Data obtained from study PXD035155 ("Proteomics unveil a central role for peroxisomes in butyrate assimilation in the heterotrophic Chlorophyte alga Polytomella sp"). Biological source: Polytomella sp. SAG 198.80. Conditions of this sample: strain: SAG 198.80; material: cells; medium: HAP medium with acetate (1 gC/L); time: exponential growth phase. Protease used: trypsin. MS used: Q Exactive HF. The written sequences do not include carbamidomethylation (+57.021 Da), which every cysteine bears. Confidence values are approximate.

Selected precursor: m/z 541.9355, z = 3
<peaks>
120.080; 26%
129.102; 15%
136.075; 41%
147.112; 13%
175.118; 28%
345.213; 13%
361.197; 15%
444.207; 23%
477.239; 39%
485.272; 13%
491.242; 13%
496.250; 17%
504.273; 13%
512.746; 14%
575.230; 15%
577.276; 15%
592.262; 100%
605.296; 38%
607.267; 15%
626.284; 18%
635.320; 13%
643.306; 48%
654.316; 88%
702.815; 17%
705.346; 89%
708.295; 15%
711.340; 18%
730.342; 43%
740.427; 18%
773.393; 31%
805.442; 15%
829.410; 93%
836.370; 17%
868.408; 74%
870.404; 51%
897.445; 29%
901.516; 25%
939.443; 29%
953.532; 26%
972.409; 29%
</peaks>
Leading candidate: LSDQLQAYIDNTSR
Match confidence: 99%
PTMs: none
Chemical formula: C68H110N20O26
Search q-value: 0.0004
Neutral mass: 1622.785 Da
Stretches of unproven order: L1-Q4, L5-Q6, N11-S13
Marked peaks:
175.118: y1
477.239: y4
592.262: y5
705.346: y6
868.408: y7
939.443: y8
444.207: b4
575.230: y5-NH3
136.075: Imm-Y